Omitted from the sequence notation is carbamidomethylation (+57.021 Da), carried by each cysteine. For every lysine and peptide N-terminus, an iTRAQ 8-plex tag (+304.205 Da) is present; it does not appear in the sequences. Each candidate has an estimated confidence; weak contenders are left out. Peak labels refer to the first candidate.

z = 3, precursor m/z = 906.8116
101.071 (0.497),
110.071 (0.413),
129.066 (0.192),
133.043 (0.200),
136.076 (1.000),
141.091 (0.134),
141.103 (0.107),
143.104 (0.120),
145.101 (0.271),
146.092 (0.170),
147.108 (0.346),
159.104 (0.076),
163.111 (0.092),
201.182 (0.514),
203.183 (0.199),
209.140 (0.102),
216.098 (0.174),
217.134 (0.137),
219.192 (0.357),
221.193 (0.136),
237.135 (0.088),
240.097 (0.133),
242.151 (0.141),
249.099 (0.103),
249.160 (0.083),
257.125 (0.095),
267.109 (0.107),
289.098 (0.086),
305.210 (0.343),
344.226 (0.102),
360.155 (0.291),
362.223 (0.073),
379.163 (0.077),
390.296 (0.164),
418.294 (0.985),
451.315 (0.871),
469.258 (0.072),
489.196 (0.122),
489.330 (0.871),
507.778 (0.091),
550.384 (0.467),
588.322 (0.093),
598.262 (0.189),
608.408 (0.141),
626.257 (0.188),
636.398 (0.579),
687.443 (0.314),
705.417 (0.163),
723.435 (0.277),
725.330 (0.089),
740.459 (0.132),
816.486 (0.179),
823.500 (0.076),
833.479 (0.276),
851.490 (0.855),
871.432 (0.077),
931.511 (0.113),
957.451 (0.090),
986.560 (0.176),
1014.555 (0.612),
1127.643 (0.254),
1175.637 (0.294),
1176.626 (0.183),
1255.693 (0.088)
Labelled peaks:
451.315 → y1 +K
550.384 → y2 +V
687.443 → y3 +H
344.226 → y3^2+
816.486 → y4 +E
931.511 → y5 +D
1175.637 → y7 +PF
588.322 → y7^2+
418.294 → b1 +I
489.330 → b2 +A
636.398 → b3 +F
723.435 → b4 +S
851.490 → b5 +Q
1014.555 → b6 +Y
1127.643 → b7 +L
1255.693 → b8 +Q
705.417 → b4-H2O
833.479 → b5-H2O
390.296 → a1
608.408 → a3
823.500 → a5
986.560 → a6
209.140 → internal-HV-CO
216.098 → internal-SQ
237.135 → internal-HV
242.151 → internal-LQ
249.099 → internal-EH-H2O
257.125 → internal-QQ
267.109 → internal-EH
289.098 → internal-QC
360.155 → internal-PFD
379.163 → internal-SQY
489.196 → internal-PFDE
626.257 → internal-PFDEH
101.071 → immonium Q
110.071 → immonium H
133.043 → immonium C(cam)
136.076 → immonium Y
305.210 → intact tag
ID: IAFSQYLQQCPFDEHVK (confidence 99%)
Elemental formula: C110[13C]14H188N30[15N]2O34S
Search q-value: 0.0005
Specificity: one end was not made by the enzyme

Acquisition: Organism: Capra hircus. Conditions of this sample: strain: Anhui white goat; material: ovary; itraq mix: prepubertal and pubertal ovaries. enzyme=trypsin. Source instrument: Q Exactive HF.